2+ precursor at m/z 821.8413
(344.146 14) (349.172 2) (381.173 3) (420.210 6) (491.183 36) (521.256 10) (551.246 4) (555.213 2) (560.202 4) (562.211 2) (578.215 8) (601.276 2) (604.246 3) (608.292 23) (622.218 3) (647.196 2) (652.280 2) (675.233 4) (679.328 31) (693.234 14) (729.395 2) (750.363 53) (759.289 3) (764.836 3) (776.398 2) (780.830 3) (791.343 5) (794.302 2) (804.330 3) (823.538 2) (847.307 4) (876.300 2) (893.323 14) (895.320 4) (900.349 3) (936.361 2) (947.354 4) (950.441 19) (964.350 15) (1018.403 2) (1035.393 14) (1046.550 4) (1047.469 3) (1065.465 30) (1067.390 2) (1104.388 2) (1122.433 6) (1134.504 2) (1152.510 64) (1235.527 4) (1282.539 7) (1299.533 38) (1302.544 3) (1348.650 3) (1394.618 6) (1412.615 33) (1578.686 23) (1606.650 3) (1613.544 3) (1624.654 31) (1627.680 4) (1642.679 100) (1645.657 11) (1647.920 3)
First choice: DDLM[Oxidation]SDEAAASTADSK (prob. 0.99)
Mods: oxidation on M4; Elemental formula: C63H103N17O32S; Theoretical neutral mass: 1641.6676 Da; Share of listed intensity explained: 76%; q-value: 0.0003; Precursor neutral mass: 1641.668 Da
Annotation:
(344.146 14)(b3+) (349.172 2)(y3+) (381.173 3)(unassigned) (420.210 6)(y4+) (491.183 36)(b4+) (521.256 10)(y5+) (551.246 4)(unassigned) (555.213 2)(unassigned) (560.202 4)(b5-H2O+) (562.211 2)(unassigned) (578.215 8)(b5+) (601.276 2)(unassigned) (604.246 3)(unassigned) (608.292 23)(y6+) (622.218 3)(unassigned) (647.196 2)(unassigned) (652.280 2)(unassigned) (675.233 4)(b6-H2O+) (679.328 31)(y7+) (693.234 14)(b6+) (729.395 2)(unassigned) (750.363 53)(y8+) (759.289 3)(unassigned) (764.836 3)(unassigned) (776.398 2)(unassigned) (780.830 3)(unassigned) (791.343 5)(unassigned) (794.302 2)(unassigned) (804.330 3)(unassigned) (823.538 2)(unassigned) (847.307 4)(unassigned) (876.300 2)(unassigned) (893.323 14)(b8+) (895.320 4)(unassigned) (900.349 3)(unassigned) (936.361 2)(a9+) (947.354 4)(unassigned) (950.441 19)(y10+) (964.350 15)(b9+) (1018.403 2)(unassigned) (1035.393 14)(b10+) (1046.550 4)(unassigned) (1047.469 3)(y11-H2O+) (1065.465 30)(y11+) (1067.390 2)(unassigned) (1104.388 2)(unassigned) (1122.433 6)(b11+) (1134.504 2)(y12-H2O+) (1152.510 64)(y12+) (1235.527 4)(unassigned) (1282.539 7)(unassigned) (1299.533 38)(y13+) (1302.544 3)(unassigned) (1348.650 3)(unassigned) (1394.618 6)(y14-H2O+) (1412.615 33)(y14+) (1578.686 23)(unassigned) (1606.650 3)(unassigned) (1613.544 3)(unassigned) (1624.654 31)(unassigned) (1627.680 4)(unassigned) (1642.679 100)(prec+) (1645.657 11)(unassigned) (1647.920 3)(unassigned)

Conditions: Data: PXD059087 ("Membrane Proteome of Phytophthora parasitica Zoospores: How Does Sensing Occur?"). The sample analysed here came from Phytophthora nicotianae. Conditions of this sample: material: zoospore cell body membrane fraction; time: zoospore stage; medium: V8 liquid medium, then 2% water agar for 7 days, zoospores released in water; extract: membrane-enriched (Mem-PER), SDS-PAGE gel band in-gel tryptic digest. Protease for the digest: trypsin. Acquisition was done on timsTOF Pro.